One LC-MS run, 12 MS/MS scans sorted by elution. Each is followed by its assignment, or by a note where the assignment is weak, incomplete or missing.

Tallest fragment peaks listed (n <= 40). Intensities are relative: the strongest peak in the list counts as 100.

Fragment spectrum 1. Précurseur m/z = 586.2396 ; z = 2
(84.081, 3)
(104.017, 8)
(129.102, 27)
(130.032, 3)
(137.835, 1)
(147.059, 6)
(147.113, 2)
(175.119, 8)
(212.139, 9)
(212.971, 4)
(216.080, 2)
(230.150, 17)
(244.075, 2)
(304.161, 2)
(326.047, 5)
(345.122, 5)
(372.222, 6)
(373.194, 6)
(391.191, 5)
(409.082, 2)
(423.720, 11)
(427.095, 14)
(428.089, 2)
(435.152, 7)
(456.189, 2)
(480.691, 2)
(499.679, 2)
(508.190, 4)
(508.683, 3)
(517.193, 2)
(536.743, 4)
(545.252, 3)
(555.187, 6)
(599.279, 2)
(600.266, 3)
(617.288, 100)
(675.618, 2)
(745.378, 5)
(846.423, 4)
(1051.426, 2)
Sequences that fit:
1. C(+47.98)C(+71.04)TKPESER [probable]
Calculated monoisotopic mass: 1170.4645 Da | Cleavages seen: 6 of 8 | Stretches of unproven order: C1-C2, P5-E6
Peak assignments:
  84.081 K-NH3 immonium
  175.119 y1+
  212.139 TK-H2O internal
  230.150 TK internal
  304.161 y2+
  326.047 b2+
  373.194 y6++
  391.191 y3+
  409.082 b3-H2O+
  423.720 y7++
  427.095 b3+
  555.187 b4+
  599.279 y5-H2O+
  600.266 y5-NH3+
  617.288 y5+
  745.378 y6+
  846.423 y7+

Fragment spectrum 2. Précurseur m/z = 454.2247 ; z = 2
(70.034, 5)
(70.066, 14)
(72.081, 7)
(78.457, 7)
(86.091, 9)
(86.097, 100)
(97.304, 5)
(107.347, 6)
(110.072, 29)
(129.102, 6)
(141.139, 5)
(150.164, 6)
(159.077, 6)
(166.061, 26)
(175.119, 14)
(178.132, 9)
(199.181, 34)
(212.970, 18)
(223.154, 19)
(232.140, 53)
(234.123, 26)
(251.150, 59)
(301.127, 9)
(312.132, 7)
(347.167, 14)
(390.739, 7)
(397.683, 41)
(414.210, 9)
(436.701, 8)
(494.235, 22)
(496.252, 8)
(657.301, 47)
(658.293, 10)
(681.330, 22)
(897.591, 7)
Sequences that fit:
1. LHYFN(+0.98)GR [confident]
Calculated monoisotopic mass: 906.4348 Da | Cleavages seen: 6 of 6 | Stretches of unproven order: none
Peak assignments:
  86.097 L/I immonium
  110.072 H immonium
  175.119 y1+
  223.154 a2+
  232.140 y2+
  251.150 b2+
  301.127 HY internal
  347.167 y3+
  397.683 y6++
  414.210 b3+
  494.235 y4+
  657.301 y5+
  658.293 b5-H2O+

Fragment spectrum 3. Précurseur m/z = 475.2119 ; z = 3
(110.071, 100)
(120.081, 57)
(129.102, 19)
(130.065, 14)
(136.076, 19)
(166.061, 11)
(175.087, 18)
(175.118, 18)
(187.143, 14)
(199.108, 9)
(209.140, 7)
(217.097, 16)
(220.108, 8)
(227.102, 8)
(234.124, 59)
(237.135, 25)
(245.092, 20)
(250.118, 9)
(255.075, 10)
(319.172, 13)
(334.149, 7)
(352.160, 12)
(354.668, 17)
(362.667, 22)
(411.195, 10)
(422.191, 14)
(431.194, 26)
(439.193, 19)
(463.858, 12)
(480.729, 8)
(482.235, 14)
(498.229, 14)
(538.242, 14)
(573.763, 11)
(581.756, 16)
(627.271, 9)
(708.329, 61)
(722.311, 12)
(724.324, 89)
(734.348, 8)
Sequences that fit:
1. NFSDVH(+15.99)PEYGSR [possible]
2. NFSDVHP(+15.99)EYGSR [unlikely]
Localization is not certain.
Peak assignments for the first candidate:
  110.071 H immonium
  120.081 F immonium
  136.076 Y immonium
  175.118 y1+
  199.108 PE-CO internal
  227.102 PE internal
  234.124 a2+
  245.092 b2-NH3+
  319.172 y3+
  354.668 y6++
  422.191 y7-H2O++
  431.194 y7++
  480.729 y8++
  482.235 y4+
  538.242 y9++
  581.756 y10++
  708.329 y6+

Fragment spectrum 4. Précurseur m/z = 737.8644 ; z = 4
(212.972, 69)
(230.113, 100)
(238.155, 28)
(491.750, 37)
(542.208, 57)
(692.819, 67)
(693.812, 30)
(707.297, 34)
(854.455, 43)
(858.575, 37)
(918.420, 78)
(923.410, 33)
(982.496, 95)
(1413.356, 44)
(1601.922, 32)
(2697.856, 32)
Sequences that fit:
1. QHYLLAGAVGTPGEEEPSQPSATPHSGTK with an M+2 precursor [possible]
Peak assignments:
  491.750 y10++
  542.208 PGEEE internal
  854.455 b8+
  918.420 y18++
  982.496 y10+

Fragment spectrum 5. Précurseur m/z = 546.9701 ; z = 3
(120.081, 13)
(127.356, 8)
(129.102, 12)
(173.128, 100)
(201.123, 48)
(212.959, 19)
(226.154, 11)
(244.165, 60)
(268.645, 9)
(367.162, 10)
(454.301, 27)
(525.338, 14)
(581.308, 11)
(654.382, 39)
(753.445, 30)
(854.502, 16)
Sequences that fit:
1. SLSPEGTLTVEAPLPK [probable]
Calculated monoisotopic mass: 1637.8876 Da | Cleavages seen: 7 of 15 | Stretches of unproven order: S1-L2, S3-L8, P13-L14, P15-K16
Peak assignments:
  129.102 y1-H2O+
  173.128 a2+
  201.123 b2+
  226.154 y2-H2O+
  244.165 y2+
  454.301 y4+
  525.338 y5+
  654.382 y6+
  753.445 y7+
  854.502 y8+

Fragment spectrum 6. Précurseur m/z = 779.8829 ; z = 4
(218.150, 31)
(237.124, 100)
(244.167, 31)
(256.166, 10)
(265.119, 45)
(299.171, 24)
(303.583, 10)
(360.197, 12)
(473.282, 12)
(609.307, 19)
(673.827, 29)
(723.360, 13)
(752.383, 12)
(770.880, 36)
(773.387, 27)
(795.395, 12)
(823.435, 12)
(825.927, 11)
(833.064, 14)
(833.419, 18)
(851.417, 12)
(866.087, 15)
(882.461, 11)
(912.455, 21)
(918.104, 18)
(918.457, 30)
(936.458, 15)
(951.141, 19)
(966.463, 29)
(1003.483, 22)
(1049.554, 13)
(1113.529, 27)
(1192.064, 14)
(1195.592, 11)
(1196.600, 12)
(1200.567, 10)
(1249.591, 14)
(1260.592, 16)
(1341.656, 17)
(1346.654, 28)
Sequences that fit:
1. TYVGVVDGEDEKASPQLMEIMNHVLGQR with an M+1 precursor [possible]
2. TYVGVVDGEDEKASPQ(+0.98)LMEIMNHVLGQR [unlikely]
The 1 Da shift has two readings: isotope or deamidation.
Peak assignments for the first candidate:
  237.124 a2+
  256.166 VGV internal
  265.119 b2+
  299.171 LGQ internal
  360.197 y3+
  473.282 y4+
  773.387 b8-H2O+
  833.064 y22+++
  833.419 y14++
  866.087 y23+++
  912.455 y16++
  918.104 y25+++
  951.141 y26+++
  1196.600 y10+

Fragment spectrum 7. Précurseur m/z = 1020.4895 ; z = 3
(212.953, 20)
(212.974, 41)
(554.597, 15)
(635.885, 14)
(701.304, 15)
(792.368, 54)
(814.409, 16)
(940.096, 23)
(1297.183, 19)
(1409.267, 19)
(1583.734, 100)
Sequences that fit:
1. GNQTENVYIELTLPQFYSFLHEMER with an M+1 precursor [unlikely]
2. GN(+0.98)QTENVYIELTLPQFYSFLHEMER [unlikely]
3. GNQTEN(+0.98)VYIELTLPQFYSFLHEMER [unlikely]
The 1 Da shift has two readings: isotope or deamidation.
Peak assignments for the first candidate:
  701.304 y5+
  792.368 y12++
  1583.734 y12+

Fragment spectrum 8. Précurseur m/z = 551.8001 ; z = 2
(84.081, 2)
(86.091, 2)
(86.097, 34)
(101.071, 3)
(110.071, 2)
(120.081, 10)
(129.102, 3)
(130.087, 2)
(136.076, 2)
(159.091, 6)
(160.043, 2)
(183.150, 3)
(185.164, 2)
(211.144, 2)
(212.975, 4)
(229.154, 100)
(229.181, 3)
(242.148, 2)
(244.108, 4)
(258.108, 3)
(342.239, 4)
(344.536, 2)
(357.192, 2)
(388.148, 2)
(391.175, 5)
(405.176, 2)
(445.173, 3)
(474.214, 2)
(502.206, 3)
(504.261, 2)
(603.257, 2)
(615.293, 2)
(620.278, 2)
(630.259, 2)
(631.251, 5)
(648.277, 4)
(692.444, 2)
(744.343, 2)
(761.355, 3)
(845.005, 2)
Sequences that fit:
1. QEFGWILPL [likely]
2. QEFGWIIPL [unlikely]
Leucine and isoleucine cannot be told apart here.
Peak assignments for the first candidate:
  86.097 L/I immonium
  101.071 a1+
  120.081 F immonium
  159.091 W immonium
  211.144 y2-H2O+
  229.154 y2+
  244.108 GW internal
  258.108 b2+
  342.239 y3+
  357.192 GWI internal
  388.148 b3-NH3+
  391.175 FGW internal
  405.176 b3+
  445.173 b4-NH3+
  504.261 FGWI internal
  620.278 a5+
  631.251 b5-NH3+
  648.277 b5+
  761.355 b6+

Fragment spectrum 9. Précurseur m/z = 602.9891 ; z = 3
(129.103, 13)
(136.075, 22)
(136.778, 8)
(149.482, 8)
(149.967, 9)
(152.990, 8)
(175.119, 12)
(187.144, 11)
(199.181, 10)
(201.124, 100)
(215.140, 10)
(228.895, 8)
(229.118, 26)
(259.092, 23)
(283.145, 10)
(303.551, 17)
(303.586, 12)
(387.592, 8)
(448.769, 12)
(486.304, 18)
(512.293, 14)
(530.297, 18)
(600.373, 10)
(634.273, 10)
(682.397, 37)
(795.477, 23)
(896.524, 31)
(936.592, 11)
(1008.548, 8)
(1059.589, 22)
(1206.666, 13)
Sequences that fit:
1. DLEEIFYTLGLHLSR with an M+1 precursor [confident]
Calculated monoisotopic mass: 1804.9359 Da | Cleavages seen: 8 of 14 | Stretches of unproven order: D1-L2, E3-I5, G10-L11, H12-S14
Peak assignments:
  136.075 Y immonium
  175.119 y1+
  187.144 TL-CO internal
  201.124 a2+
  215.140 TL internal
  229.118 b2+
  259.092 EE internal
  448.769 y8++
  512.293 y4+
  530.297 y9++
  682.397 y6+
  795.477 y7+
  896.524 y8+
  1059.589 y9+
  1206.666 y10+

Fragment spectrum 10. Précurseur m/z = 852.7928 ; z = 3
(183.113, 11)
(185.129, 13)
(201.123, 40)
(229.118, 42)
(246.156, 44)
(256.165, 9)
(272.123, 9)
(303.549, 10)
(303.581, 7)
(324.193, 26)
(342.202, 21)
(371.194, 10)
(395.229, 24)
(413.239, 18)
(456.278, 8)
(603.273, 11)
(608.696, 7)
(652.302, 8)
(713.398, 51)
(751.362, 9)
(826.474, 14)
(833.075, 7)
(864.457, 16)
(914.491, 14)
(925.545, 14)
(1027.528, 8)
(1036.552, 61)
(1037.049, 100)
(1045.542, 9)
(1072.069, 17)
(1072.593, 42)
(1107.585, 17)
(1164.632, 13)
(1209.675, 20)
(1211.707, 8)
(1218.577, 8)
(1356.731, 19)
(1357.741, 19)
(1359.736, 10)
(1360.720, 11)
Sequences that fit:
1. EVLAAPFTEQIFHFVIPALADAR with an M+1 precursor [confident]
Calculated monoisotopic mass: 2554.3584 Da | Cleavages seen: 11 of 22 | Stretches of unproven order: E1-V2, P6-F7, T8-I11, H13-F14, P17-D21, A22-R23
Peak assignments:
  185.129 LA internal
  201.123 a2+
  229.118 b2+
  246.156 y2+
  256.165 LAA internal
  324.193 b3-H2O+
  342.202 b3+
  371.194 EQI internal
  395.229 b4-H2O+
  413.239 b4+
  603.273 PFTEQ internal
  713.398 y7+
  826.474 y8+
  914.491 y16++
  925.545 y9+
  1036.552 y18++
  1037.049 y18++ isotope
  1072.069 y19++
  1107.585 y20++
  1209.675 y11+
  1356.731 y12+
  1357.741 y12+ isotope

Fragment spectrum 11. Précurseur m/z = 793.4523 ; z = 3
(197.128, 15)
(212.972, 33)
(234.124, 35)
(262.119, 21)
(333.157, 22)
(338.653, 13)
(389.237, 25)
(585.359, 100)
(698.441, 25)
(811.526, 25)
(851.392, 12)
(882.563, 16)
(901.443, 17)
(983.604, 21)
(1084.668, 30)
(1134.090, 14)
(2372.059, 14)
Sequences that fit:
1. NFATNTLGVYVLTTALIPVLEK with an M+1 precursor [probable]
Calculated monoisotopic mass: 2376.3304 Da | Cleavages seen: 9 of 21 | Stretches of unproven order: N1-F2, T4-L12, P18-V19, L20-K22
Peak assignments:
  197.128 PV internal
  234.124 a2+
  262.119 b2+
  333.157 b3+
  389.237 y3+
  585.359 y5+
  698.441 y6+
  811.526 y7+
  882.563 y8+
  901.443 b9-NH3+
  983.604 y9+
  1084.668 y10+

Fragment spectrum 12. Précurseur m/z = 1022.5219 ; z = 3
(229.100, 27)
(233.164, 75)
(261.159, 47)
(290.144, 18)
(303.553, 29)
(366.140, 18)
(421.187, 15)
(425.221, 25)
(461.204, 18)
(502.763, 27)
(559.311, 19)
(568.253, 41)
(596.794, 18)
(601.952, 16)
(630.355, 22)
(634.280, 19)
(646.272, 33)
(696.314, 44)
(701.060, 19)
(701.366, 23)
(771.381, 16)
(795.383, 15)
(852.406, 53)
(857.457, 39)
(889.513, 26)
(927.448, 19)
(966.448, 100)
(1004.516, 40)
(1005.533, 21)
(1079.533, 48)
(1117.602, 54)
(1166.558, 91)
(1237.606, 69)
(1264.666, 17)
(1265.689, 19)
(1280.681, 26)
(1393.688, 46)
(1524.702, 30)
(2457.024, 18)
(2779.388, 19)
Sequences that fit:
1. FIPMPVLYGVFLYMGVASLNGVQFMDR with an M+1 precursor [confident]
Calculated monoisotopic mass: 3063.5424 Da | Cleavages seen: 15 of 26 | Stretches of unproven order: F1-I2, P3-V10, L12-Y13, G15-V16, D26-R27
Peak assignments:
  229.100 PM internal
  233.164 a2+
  261.159 b2+
  290.144 y2+
  421.187 y3+
  425.221 PMPV internal
  568.253 y4+
  696.314 y5+
  701.366 PMPVLY internal
  795.383 y6+
  852.406 y7+
  966.448 y8+
  1079.533 y9+
  1117.602 b10+
  1166.558 y10+
  1237.606 y11+
  1264.666 b11+
  1393.688 y13+
  1524.702 y14+

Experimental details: The material is from Bos taurus. Recorded for this sample: strain: German Holstein; material: kidney cortex and medulla; medium: total mixed ration, 15% crude protein. Enzyme used for proteolysis: trypsin. Data acquired on Q Exactive HF.